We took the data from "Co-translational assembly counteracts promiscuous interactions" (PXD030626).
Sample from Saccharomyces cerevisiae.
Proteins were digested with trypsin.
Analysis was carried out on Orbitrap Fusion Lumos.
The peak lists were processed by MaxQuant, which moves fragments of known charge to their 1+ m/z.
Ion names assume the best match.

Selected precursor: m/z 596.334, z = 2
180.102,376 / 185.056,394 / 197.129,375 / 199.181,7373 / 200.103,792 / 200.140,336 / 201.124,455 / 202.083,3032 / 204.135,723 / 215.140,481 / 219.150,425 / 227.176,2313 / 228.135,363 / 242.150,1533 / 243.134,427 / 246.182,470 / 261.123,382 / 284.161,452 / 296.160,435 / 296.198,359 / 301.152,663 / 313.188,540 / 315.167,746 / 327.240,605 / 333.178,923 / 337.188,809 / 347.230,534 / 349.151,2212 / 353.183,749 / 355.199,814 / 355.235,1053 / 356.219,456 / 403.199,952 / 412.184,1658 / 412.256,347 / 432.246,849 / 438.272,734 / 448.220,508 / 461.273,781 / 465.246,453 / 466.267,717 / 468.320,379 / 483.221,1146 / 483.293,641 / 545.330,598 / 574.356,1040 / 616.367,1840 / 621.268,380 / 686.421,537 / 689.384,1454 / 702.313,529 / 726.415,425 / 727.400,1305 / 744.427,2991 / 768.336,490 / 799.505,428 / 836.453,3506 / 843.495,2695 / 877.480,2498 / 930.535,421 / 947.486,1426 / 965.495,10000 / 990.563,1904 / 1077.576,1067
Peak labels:
m/z 246.18: y(2)
m/z 347.23: y(3)
m/z 461.27: y(4)
m/z 574.36: y(5)
m/z 689.38: y(6)
m/z 836.45: y(7)
m/z 965.50: y(8)
m/z 227.18: b(2)
m/z 356.22: b(3)
m/z 947.49: y(8)-18
m/z 199.18: a(2)
m/z 315.17: internal-NTV
Sequence: LIEFDLNTVK - 99%
Monoisotopic mass: 1190.6547 Da; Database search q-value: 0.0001; Protein: Protein arginine N-methyltransferase 1 (HMT1, P38074); Residues: 222-231; Organism: Saccharomyces cerevisiae